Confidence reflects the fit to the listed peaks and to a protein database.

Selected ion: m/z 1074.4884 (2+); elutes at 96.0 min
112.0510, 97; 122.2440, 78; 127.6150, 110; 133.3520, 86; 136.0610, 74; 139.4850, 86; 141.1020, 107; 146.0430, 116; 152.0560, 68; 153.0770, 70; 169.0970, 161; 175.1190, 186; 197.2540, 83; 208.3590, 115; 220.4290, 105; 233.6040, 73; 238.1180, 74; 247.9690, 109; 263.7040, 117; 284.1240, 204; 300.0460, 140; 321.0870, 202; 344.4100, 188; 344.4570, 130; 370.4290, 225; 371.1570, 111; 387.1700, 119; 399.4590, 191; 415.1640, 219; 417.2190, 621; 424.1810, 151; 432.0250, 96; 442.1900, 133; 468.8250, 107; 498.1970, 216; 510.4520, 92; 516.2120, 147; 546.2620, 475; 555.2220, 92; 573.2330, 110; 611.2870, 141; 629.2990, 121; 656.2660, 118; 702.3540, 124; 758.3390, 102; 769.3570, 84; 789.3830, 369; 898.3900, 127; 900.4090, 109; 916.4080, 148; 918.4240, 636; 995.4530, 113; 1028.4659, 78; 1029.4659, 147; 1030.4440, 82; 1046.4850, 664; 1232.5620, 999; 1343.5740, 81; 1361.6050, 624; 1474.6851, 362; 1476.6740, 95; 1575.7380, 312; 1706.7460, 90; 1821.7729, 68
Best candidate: ASPADMTLEWQESGVEGANR
Est. probability: 99%
Calculated mass: 2146.9589 Da; Source protein: Leucine--tRNA ligase (leuS, Q8XBN8); Protein positions: 649-668; Precursor neutral mass: 2146.962 Da; Termini: one end was not made by the enzyme; Stretches of unproven order: A1-S2, P3-D5, G14-V15, G17-N19
Peak annotations:
* 141.1020 = int(PA-CO)
* 169.0970 = int(PA)
* 175.1190 = y1
* 238.1180 = b3-H2O
* 284.1240 = int(PAD)
* 371.1570 = int(SPAD)
* 415.1640 = int(PADM)
* 417.2190 = y4
* 424.1810 = b5-H2O
* 442.1900 = b5
* 516.2120 = int(PADMT)
* 546.2620 = y5
* 555.2220 = b6-H2O
* 573.2330 = b6
* 629.2990 = int(PADMTL)
* 656.2660 = b7-H2O
* 702.3540 = y7
* 769.3570 = b8-H2O
* 789.3830 = y8
* 898.3900 = b9-H2O
* 900.4090 = y9-H2O
* 916.4080 = b9
* 918.4240 = y9
* 995.4530 = y18^2+
* 1028.4659 = y10-H2O
* 1029.4659 = y10-NH3
* 1030.4440 = y19-NH3^2+
* 1046.4850 = y10
* 1232.5620 = y11
* 1361.6050 = y12
* 1474.6851 = y13
* 1575.7380 = y14

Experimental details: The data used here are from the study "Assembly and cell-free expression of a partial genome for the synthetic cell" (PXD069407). Conditions of this sample: material: cell-free expression reaction (PURE system); time: 16 h at 37 °C; extract: tryptic digest. Proteins were proteolysed with trypsin. MS/MS acquired on Q Exactive.